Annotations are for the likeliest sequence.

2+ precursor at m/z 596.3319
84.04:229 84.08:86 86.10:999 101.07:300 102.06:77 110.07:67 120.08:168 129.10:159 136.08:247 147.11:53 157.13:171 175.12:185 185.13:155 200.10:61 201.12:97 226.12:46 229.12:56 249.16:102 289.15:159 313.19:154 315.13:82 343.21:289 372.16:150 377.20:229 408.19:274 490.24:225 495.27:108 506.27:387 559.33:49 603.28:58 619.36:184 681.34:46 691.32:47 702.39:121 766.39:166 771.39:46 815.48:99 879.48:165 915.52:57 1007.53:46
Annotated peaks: 86.10 is imm L/I | 506.27 is y4 | 101.07 is imm Q | 84.04 is imm Q-NH3 | 175.12 is y1 | 619.36 is y5 | 157.13 is a2 | 120.08 is imm F | 766.39 is y6 | 879.48 is y7 | 185.13 is b2 | 313.19 is b3 | 702.39 is y6-CH4SO | 495.27 is y8-H2O(2+) | 815.48 is y7-CH4SO | 200.10 is int. AQ | 1007.53 is y8
What it could be:
1. LAQLM[Oxidation]LPFSR	very strong, 99%
PTMs: oxidation on M5 | Elemental formula: C54H90N14O14S | Theoretical neutral mass: 1190.6482 Da | Explained intensity: 58% | Bond coverage: 6 of 9

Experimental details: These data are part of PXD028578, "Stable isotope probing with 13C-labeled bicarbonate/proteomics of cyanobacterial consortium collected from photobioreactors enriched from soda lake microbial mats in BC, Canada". Conditions of this sample: organism: cyanobacterial consortium (Candidatus Phormidium alkaliphilum with heterotrophic bacteria); material: cell pellet; treatment: 13C-bicarbonate (2% 13C); setting: stirred photobioreactor, 16:8 h light:dark. The proteins underwent trypsin digestion. MS instrument: Q Exactive | fragmentation: HCD.